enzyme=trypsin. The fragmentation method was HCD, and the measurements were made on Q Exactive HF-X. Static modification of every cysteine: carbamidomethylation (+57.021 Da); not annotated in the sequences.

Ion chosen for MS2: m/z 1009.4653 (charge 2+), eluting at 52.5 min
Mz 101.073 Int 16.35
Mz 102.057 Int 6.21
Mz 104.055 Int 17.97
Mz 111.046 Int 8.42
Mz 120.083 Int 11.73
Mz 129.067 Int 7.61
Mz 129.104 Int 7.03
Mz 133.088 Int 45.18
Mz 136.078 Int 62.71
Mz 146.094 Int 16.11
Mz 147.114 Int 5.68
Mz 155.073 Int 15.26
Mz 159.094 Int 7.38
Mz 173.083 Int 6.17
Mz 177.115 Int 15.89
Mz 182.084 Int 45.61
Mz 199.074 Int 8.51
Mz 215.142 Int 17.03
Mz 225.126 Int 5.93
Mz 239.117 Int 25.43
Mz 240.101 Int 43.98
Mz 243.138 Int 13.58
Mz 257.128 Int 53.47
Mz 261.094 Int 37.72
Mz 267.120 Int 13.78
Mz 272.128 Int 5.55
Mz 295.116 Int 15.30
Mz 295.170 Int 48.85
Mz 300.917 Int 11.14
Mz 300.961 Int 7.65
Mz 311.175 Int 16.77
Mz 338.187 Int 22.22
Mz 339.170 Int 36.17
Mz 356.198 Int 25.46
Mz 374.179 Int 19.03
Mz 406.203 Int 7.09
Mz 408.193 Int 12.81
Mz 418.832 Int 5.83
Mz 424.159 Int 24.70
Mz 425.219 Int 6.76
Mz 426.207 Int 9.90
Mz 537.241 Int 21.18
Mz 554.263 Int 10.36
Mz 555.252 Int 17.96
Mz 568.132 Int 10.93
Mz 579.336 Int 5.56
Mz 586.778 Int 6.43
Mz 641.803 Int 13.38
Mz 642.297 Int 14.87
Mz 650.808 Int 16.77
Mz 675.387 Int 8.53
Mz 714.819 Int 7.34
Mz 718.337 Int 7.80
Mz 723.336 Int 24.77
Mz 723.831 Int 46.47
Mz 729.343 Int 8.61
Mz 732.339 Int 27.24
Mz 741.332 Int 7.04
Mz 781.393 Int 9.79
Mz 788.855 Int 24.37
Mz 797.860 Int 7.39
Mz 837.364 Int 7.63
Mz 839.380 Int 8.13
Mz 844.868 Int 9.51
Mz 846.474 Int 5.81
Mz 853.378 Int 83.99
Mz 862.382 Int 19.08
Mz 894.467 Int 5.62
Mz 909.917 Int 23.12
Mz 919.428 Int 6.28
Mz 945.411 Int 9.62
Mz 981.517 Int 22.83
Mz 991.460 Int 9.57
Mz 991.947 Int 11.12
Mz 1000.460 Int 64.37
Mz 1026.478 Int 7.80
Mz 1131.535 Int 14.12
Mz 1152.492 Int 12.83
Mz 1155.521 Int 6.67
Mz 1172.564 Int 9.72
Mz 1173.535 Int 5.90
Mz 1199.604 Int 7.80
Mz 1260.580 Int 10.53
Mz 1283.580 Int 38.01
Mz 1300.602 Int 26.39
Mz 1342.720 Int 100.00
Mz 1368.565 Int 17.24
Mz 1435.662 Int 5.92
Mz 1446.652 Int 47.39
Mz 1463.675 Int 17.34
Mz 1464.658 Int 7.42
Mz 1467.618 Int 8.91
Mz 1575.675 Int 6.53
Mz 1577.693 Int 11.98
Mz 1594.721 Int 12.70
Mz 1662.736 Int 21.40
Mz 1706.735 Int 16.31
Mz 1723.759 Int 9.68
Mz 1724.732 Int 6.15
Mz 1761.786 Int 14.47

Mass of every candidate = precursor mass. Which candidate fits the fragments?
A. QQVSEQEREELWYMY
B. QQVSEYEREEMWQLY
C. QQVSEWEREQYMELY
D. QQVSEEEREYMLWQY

C, peptide QQVSEWEREQYMELY.

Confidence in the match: 0.99
Ions assigned:
101.073	a1
102.057	imm E
104.055	imm M
136.078	imm Y
159.094	imm W
182.084	y1
215.142	internal EL-CO
225.126	internal EL-H2O
239.117	b2-H2O
240.101	b2-NH3
243.138	internal EL
257.128	b2
261.094	internal ME
267.120	internal YM-CO
295.116	internal YM
295.170	y2
338.187	b3-H2O
339.170	b3-NH3
356.198	b3
374.179	internal MEL
406.203	y3-H2O
424.159	internal YME
425.219	b4-H2O
426.207	b4-NH3
537.241	y4-H2O
554.263	b5-H2O
555.252	y4
586.778	b9^2
641.803	b10-H2O^2
642.297	b10-NH3^2
650.808	b10^2
714.819	y10-H2O^2
723.336	b11-H2O^2
723.831	y10^2
732.339	b11^2
741.332	b6-NH3
788.855	b12-H2O^2
797.860	b12^2
853.378	b13-H2O^2
862.382	b13^2
909.917	b14-H2O^2
1000.460	prec-H2O^2
1026.478	b8-NH3
1131.535	y8
1155.521	b9-NH3
1172.564	b9
1260.580	y9
1283.580	b10-NH3
1300.602	b10
1446.652	y10
1463.675	b11
1575.675	y11
1577.693	b12-NH3
1594.721	b12
1662.736	y12
1706.735	b13-NH3
1723.759	b13
1761.786	y13